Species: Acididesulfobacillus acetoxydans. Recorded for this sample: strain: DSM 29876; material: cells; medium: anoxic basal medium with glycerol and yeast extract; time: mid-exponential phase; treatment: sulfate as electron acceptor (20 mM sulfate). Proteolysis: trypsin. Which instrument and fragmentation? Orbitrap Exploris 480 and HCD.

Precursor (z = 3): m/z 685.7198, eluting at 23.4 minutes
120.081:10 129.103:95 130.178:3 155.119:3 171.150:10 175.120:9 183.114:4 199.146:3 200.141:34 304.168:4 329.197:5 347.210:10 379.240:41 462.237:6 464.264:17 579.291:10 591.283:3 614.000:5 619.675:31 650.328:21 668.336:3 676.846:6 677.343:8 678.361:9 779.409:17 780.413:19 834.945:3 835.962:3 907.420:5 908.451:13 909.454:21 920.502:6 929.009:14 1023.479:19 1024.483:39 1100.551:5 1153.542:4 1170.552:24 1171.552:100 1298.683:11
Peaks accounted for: 175.120: y1+, 379.240: y6++, 929.009: y15++, 619.675: y15+++, 199.146: b2+, 1298.683: b11+, 834.945: b14++, 920.502: y15-NH3++, 171.150: a2+
Best hit: VVPLEPTRQYDVRDVIR
Chance of being right: 0.90
Modifications: none | Chemical formula: C91H151N27O27 | Calculated monoisotopic mass: 2054.1273 Da | Intensity explained: 20% | Source protein: Acetyl-CoA carboxylase (DEACI_2480, A0A8S0WZ59) | Position in protein: 273-289 | Observed mass: 2054.138 Da | Residues the ladder does not order: P3-D11, V12-D14, V15-I16
Likely interfering peptide: AKFDETVDAAFR (2+), giving 200.141: b2+, 347.210: b3+, 462.237: b4+, 464.264: y4+, 579.291: y5+, 591.283: b5+, 678.361: y6+, 779.409: y7+, 908.451: y8+, 1023.479: y9+, 1170.552: y10+